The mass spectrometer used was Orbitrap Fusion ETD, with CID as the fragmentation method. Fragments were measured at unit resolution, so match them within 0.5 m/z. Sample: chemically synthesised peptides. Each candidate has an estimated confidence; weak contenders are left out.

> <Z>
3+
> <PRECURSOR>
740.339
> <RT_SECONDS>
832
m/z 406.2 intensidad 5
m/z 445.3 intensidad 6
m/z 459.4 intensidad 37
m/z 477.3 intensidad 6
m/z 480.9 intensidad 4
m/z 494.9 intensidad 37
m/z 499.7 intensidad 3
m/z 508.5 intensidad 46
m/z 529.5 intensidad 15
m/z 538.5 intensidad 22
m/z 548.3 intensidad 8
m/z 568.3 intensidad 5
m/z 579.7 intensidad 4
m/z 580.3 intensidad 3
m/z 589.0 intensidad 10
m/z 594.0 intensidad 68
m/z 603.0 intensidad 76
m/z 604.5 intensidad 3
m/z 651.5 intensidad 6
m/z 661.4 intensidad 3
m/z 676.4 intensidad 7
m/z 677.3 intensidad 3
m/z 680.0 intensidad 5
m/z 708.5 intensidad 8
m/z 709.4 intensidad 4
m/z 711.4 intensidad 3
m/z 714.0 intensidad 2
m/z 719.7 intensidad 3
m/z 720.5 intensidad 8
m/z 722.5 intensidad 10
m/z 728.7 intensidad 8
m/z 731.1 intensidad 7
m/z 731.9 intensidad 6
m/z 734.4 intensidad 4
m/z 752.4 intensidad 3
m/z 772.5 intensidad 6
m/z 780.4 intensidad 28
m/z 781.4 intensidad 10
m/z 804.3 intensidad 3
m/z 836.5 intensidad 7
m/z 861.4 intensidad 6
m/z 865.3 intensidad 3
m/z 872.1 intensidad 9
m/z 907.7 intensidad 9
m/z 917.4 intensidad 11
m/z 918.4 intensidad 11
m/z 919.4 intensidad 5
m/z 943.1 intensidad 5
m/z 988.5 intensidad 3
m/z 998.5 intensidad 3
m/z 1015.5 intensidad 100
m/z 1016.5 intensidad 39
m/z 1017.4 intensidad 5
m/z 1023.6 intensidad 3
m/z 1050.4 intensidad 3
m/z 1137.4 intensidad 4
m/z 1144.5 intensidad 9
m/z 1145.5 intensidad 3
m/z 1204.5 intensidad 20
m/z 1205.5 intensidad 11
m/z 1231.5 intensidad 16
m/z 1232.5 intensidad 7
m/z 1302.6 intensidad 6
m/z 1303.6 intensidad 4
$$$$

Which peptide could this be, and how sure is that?
1. RGSYGSTAHASEPGGQQAAAC[Carbamidomethyl]R - very high, 99%

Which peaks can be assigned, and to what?
y3 at 406.2 | b9 2+ at 459.4 | y4 at 477.3 | b10 2+ at 494.9 | y10 2+ at 508.5 | b11-H2O 2+ at 529.5 | b11 2+ at 538.5 | y5 at 548.3 | b12-H2O 2+ at 594.0 | b12 2+ at 603.0 | y6 at 676.4 | y6 M+1 at 677.3 | b14 2+ at 680.0 | b15 2+ at 708.5 | y14 2+ at 720.5 | a8 at 752.4 | b16 2+ at 772.5 | b8 at 780.4 | b8 M+1 at 781.4 | y7 at 804.3 | b17 2+ at 836.5 | y8 at 861.4 | b18 2+ at 872.1 | b19 2+ at 907.7 | b9 at 917.4 | y9 at 918.4 | y9 M+1 at 919.4 | b20 2+ at 943.1 | b10 at 988.5 | y10 at 1015.5 | y10 M+1 at 1016.5 | y11 at 1144.5 | y11 M+1 at 1145.5 | b12 at 1204.5 | b12 M+1 at 1205.5 | y12 at 1231.5 | y12 M+1 at 1232.5 | y13 at 1302.6 | y13 M+1 at 1303.6